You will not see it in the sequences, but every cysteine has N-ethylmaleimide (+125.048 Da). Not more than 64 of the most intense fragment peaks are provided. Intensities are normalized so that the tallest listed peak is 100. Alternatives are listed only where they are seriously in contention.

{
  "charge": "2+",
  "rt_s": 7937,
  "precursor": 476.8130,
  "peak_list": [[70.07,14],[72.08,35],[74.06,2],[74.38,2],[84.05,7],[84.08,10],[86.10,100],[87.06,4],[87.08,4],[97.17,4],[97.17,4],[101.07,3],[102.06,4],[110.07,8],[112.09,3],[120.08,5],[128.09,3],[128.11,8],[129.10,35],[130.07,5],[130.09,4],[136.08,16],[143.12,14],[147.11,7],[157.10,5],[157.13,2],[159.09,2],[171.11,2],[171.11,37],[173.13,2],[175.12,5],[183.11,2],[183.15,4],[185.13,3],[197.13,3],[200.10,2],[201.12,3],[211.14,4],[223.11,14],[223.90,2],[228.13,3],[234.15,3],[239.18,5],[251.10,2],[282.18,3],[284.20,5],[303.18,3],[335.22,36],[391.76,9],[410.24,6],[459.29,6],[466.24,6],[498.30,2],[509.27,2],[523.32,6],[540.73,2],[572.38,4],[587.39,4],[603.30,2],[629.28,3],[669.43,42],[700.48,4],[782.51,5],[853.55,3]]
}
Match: VALPLAQIK
Probability: 99%
Elemental formula: C45H81N11O11
Monoisotopic mass: 951.6117 Da
Matched intensity: 73%
Backbone bonds with an ion: 6 of 8
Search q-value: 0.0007
From protein: Nucleosome-remodeling factor subunit NURF301 (E(bx), Q9W0T1)
Organism: Drosophila melanogaster
Residues the ladder does not order: A6-I8
Matched peaks: 70.07 [imm. P] | 72.08 [imm. V] | 84.05 [imm. Q-NH3] | 84.08 [imm. K-NH3] | 86.10 [imm. L/I] | 101.07 [imm. Q] | 129.10 [y1-H2O] | 130.09 [y1-NH3] | 143.12 [a2] | 147.11 [y1] | 157.13 [int AL-CO] | 171.11 [b2] | 183.15 [int LP-CO] | 185.13 [int AL] | 200.10 [int AQ] | 211.14 [int LP] | 282.18 [int ALP] | 284.20 [b3] | 335.22 [y6(2+)] | 391.76 [y7(2+)] | 410.24 [int PLAQ] | 459.29 [y4] | 523.32 [int PLAQI] | 572.38 [y5] | 669.43 [y6] | 782.51 [y7] | 853.55 [y8]

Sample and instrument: The sample derives from Drosophila melanogaster. The sample: strain: S2R+; material: cells; genotype: control knockdown (lacZ dsRNA). The protein sample was treated with trypsin for digestion. Note that the data were acquired on Q Exactive Plus with HCD fragmentation.